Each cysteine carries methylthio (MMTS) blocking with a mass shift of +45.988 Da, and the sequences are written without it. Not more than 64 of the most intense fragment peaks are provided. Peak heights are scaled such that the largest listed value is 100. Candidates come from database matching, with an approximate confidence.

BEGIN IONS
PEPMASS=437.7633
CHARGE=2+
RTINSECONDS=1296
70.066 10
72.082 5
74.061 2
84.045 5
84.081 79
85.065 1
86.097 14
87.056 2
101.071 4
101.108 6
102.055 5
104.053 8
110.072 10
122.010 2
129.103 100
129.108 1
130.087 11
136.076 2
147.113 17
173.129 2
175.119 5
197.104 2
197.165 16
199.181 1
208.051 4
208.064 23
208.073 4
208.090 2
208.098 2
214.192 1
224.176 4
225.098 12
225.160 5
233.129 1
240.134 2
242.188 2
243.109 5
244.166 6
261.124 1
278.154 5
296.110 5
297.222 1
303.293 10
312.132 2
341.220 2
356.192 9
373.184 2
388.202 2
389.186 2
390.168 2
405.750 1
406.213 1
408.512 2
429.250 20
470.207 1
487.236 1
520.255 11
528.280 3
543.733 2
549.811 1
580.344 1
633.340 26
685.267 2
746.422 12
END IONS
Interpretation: KIINQMK
Certainty: very high
Mods: none | Formula: C38H71N11O10S | Precursor mass error: +1.6 ppm | Share of listed intensity explained: 69% | Bonds covered: 6 of 6 | Protein match: Cleavage and polyadenylation specificity factor subunit 2 (Cpsf2, O35218) | Location: 551-557 | Species: Mus musculus | Observed mass: 873.512 Da | Residues whose order the peaks leave open: none
Assignments: 129.103 y1-H2O | 84.081 K-NH3 immonium | 633.340 y5 | 429.250 parent-NH3++ | 147.113 y1 | 86.097 L/I immonium | 746.422 y6 | 520.255 y4 | 130.087 y1-NH3 | 356.192 INQ internal | 104.053 M immonium | 101.108 a1 | 278.154 y2 | 84.045 Q-NH3 immonium | 225.160 b2-NH3 | 224.176 b2-H2O | 101.071 Q immonium | 389.186 y3-NH3 | 242.188 b2 | 341.220 IIN internal | 388.202 y3-H2O | 87.056 N immonium | 406.213 y3 | 580.344 b5-NH3 | 261.124 y2-NH3 | 214.192 a2 | 487.236 INQM internal

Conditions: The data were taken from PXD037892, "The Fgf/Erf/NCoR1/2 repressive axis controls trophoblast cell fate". Biological source: Mus musculus. Experimental condition: strain: TSGFP trophoblast stem cell line; material: trophoblast stem cells; genotype: Tbl1x-3xFlag overexpression; treatment: PD0325901; dose: 3 µM; extract: anti-FLAG co-immunoprecipitation of nuclear extract, on-bead digest; method: Q Exactive HF. Protein digestion was performed with trypsin. Frag. method: HCD.